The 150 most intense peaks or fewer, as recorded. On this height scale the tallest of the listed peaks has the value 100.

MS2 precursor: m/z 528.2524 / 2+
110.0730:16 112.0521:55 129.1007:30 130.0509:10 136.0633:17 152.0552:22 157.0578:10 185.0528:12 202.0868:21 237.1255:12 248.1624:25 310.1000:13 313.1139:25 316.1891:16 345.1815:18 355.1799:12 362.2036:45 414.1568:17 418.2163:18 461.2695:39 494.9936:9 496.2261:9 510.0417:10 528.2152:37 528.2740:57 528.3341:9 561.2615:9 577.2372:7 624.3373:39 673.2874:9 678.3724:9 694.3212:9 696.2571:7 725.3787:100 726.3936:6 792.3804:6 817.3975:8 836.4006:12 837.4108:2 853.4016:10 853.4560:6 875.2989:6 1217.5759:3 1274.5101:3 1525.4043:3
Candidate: DSQTYVNTK
Certainty: firm
Could also be: none
Mods: none; Elemental formula: C44H70N12O18; Calculated monoisotopic mass: 1054.4931 Da; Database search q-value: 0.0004; Residues whose order the peaks leave open: D1-S2, T8-K9
Identified fragments:
* 185.0528 = b2-H2O
* 248.1624 = y2
* 313.1139 = b3-H2O
* 345.1815 = y3-NH3
* 362.2036 = y3
* 414.1568 = b4-H2O
* 418.2163 = y7-H2O²⁺
* 461.2695 = y4
* 577.2372 = b5-H2O
* 624.3373 = y5
* 725.3787 = y6
* 836.4006 = y7-NH3
* 837.4108 = y7-NH3 13C
* 853.4560 = y7

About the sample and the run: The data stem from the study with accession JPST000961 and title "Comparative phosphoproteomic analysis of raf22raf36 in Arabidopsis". Sample species: Arabidopsis thaliana. For digestion, trypsin was used. MS used: TripleTOF 5600.